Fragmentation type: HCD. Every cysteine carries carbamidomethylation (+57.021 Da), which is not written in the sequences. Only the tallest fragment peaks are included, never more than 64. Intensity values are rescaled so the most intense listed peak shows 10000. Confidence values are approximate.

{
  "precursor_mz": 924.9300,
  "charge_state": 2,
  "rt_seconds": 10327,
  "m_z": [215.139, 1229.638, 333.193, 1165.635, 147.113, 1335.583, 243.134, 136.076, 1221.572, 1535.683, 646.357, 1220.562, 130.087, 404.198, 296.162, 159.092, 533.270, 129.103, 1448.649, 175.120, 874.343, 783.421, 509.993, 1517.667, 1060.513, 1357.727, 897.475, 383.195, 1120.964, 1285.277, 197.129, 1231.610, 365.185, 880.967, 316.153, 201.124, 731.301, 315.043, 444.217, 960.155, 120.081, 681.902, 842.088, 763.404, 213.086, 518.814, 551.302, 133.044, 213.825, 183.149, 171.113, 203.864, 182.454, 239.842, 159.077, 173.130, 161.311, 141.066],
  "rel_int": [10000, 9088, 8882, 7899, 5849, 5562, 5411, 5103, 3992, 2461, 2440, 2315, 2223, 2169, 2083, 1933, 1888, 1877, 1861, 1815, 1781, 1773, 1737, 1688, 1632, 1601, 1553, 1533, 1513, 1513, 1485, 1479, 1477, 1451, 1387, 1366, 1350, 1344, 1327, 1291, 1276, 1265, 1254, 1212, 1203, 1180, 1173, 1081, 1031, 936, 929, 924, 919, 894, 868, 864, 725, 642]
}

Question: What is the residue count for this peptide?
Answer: 15 residues.

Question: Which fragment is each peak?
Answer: a2 = 215.139 | y2 = 333.193 | y1 = 147.113 | y10 = 1335.583 | b2 = 243.134 | Imm-Y = 136.076 | y12 = 1535.683 | y5 = 646.357 | y9 = 1220.562 | y1-NH3 = 130.087 | b3-H2O = 296.162 | Imm-W = 159.092 | y4 = 533.270 | y1-H2O = 129.103 | y11 = 1448.649 | y6 = 783.421 | y12-H2O = 1517.667 | y8 = 1060.513 | y7 = 897.475 | b4-H2O = 383.195 | internal SLD = 316.153 | internal SL = 201.124 | y3-H2O = 444.217 | Imm-C(cam) = 133.044 | internal AS = 159.077 | internal SL-CO = 173.130 | internal AS-H2O = 141.066

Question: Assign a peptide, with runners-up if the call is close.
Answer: ELASLDCYNHLAEWK, probability 99%